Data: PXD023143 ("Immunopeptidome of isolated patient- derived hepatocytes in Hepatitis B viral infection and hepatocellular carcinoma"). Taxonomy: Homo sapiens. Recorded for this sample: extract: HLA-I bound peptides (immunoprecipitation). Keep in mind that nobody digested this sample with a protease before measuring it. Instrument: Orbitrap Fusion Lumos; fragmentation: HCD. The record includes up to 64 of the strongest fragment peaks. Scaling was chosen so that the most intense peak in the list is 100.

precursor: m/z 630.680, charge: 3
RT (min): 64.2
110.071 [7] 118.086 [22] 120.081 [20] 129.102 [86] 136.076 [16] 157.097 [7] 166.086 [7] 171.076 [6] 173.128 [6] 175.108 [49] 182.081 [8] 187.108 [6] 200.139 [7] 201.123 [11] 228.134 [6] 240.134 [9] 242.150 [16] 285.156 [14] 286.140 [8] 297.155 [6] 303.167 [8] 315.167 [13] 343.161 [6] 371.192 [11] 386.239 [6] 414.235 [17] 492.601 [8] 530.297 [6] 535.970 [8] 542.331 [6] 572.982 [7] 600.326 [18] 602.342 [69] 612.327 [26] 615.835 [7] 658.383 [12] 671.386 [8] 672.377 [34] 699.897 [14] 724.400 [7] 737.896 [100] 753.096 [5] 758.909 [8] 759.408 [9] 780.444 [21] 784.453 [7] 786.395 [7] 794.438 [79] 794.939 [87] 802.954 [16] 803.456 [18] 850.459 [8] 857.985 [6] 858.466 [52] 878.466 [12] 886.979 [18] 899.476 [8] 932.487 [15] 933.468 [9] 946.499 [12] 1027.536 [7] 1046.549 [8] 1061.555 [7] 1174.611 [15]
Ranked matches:
* AKDVKFGADARALMLQGV (confidence 99%)
Mods: none
Intensity explained: 54%
Backbone bonds with an ion: 11 of 17
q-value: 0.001
Precursor neutral mass: 1889.018 Da
Peak annotations: b14 2+ 737.90, b15 2+ iso1 794.94, b15 2+ 794.44, b16 2+ 858.47, y2 175.11, b13 2+ 672.38, y1 118.09, imm F 120.08, b17 2+ 886.98, b4 414.24, int(LQ) 242.15, b9 932.49, y3-H2O 285.16, b3 315.17, b17-NH3 2+ 878.47, y3 303.17, b6-H2O 671.39, y3-NH3 286.14, b2 200.14, y2-H2O 157.10, b12 2+ 615.84, a4 386.24, b5 542.33, b3-H2O 297.16